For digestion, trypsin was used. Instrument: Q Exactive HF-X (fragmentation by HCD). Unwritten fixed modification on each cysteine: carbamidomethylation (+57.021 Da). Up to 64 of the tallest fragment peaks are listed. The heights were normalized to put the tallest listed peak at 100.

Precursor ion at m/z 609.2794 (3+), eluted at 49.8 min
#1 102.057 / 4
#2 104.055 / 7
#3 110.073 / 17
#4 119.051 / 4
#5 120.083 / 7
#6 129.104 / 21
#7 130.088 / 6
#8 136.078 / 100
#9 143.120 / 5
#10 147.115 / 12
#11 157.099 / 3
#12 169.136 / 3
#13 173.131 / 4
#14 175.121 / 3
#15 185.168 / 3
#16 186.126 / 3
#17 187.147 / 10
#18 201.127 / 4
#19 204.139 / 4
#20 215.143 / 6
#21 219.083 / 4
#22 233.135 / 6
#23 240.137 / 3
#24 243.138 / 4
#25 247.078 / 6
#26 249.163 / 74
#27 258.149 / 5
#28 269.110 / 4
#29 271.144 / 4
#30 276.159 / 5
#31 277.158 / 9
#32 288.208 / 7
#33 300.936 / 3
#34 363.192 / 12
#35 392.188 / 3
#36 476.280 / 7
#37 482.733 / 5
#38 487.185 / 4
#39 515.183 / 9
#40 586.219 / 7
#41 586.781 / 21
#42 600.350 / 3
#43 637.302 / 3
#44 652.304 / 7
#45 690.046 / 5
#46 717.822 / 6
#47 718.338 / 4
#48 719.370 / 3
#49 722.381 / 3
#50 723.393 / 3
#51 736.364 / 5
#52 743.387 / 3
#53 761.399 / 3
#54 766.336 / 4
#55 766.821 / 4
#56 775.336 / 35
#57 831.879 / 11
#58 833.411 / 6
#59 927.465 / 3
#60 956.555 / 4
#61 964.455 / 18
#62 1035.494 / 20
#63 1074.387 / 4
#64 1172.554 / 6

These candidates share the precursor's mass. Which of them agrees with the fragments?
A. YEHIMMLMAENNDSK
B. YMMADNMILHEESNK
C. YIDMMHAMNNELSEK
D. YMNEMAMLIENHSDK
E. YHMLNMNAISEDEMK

C fits best. For the b and y ions, the match counts are 2 for A, 3 for B, 17 for C, 3 for D and 2 for E.

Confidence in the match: very strong
Fragment assignments: y1 +K at 147.115 | y2 +E at 276.159 | y3 +S at 363.192 | y4 +L at 476.280 | y6 +NE at 719.370 | y7 +N at 833.411 | y8 +M at 964.455 | y8²⁺ at 482.733 | y9 +A at 1035.494 | y10 +H at 1172.554 | y10²⁺ at 586.781 | y11²⁺ +M at 652.304 | y12²⁺ +M at 717.822 | y13²⁺ +D at 775.336 | y14²⁺ +I at 831.879 | b2 +YI at 277.158 | b3 +D at 392.188 | y1-H2O at 129.104 | y1-NH3 at 130.088 | y2-H2O at 258.149 | y13-H2O²⁺ at 766.336 | a2 at 249.163 | int(LS-CO) at 173.131 | int(LS) at 201.127 | int(EL-CO) at 215.143 | int(DM-CO) at 219.083 | int(EL) at 243.138 | int(DM) at 247.078 | int(MH) at 269.110 | int(DMMH) at 515.183 | immonium E at 102.057 | immonium M at 104.055 | immonium H at 110.073 | immonium Y at 136.078